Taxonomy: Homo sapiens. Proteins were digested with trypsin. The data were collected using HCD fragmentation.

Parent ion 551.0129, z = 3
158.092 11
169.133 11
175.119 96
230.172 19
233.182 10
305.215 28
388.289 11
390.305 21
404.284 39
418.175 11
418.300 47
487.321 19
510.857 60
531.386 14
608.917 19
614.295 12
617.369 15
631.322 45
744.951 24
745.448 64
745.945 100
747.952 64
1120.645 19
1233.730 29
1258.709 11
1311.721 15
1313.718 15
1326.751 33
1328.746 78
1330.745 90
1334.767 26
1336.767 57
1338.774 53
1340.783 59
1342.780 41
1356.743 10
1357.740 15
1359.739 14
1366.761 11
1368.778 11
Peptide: [+304.2071]-ILGK[+304.2071]PVMER (near certain, 99%)
PTMs: a TMTpro tag on the N-terminus and a TMTpro tag on K4
Elemental formula: C62[13C]14H133N15[15N]4O18S
Monoisotopic mass: 1650.0148 Da
Precursor error: +1.3 ppm
Explained intensity: 32%
Bond coverage: 5 of 8
Protein match: Guanidinoacetate N-methyltransferase (GAMT, Q14353)
Position in protein: 36-44
Organism: Homo sapiens
Order taken from the database: G3-K4, P5-V6, M7-E8
Ions assigned:
175.119 y1 +R
631.322 y5
1120.645 y7 +GK[+304.2071]
1233.730 y8 +L
617.369 y8++
418.300 b1 +[+304.2071]-I
531.386 b2 +L
510.857 b4++ +GK[+304.2071]
608.917 b6++ +PV
158.092 y1-NH3
418.175 y3-NH3
614.295 y5-NH3
390.305 a1
305.215 intact tag